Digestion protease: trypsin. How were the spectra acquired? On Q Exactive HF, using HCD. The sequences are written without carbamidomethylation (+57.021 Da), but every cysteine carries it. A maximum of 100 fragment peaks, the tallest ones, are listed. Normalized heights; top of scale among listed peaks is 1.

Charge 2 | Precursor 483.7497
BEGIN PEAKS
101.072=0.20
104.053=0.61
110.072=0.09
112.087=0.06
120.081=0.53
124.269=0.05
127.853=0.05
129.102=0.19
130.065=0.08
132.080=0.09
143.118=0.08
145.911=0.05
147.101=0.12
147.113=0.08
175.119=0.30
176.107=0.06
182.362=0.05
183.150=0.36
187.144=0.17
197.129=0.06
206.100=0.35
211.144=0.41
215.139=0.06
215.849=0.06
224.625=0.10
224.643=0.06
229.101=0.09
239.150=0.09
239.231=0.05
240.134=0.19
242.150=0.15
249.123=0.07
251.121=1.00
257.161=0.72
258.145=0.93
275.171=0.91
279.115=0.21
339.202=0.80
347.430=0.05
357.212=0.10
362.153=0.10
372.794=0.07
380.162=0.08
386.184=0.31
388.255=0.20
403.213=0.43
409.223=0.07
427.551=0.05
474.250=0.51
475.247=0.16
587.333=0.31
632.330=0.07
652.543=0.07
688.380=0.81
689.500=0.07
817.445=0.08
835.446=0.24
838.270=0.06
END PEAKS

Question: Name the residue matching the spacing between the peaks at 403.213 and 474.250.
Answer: Delta = 71.037; match: alanine (A) (residue mass 71.037).

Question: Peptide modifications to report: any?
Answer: No, nothing to report.

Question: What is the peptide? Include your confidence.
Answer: MFTLAPMR
Confidence in the match: 99%

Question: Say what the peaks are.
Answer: immonium M = 104.05; immonium R-NH3 = 112.09; immonium F = 120.08; y1 = 175.12; internal TL-CO = 187.14; internal TL-H2O = 197.13; internal TL = 215.14; internal PM = 229.10; internal FT = 249.12; a2 = 251.12; b2 = 279.12; b3-H2O = 362.15; b3 = 380.16; y3-NH3 = 386.18; y3 = 403.21; y7-H2O 2+ = 409.22; y4 = 474.25; y5 = 587.33; y6 = 688.38; y7-H2O = 817.45; y7 = 835.45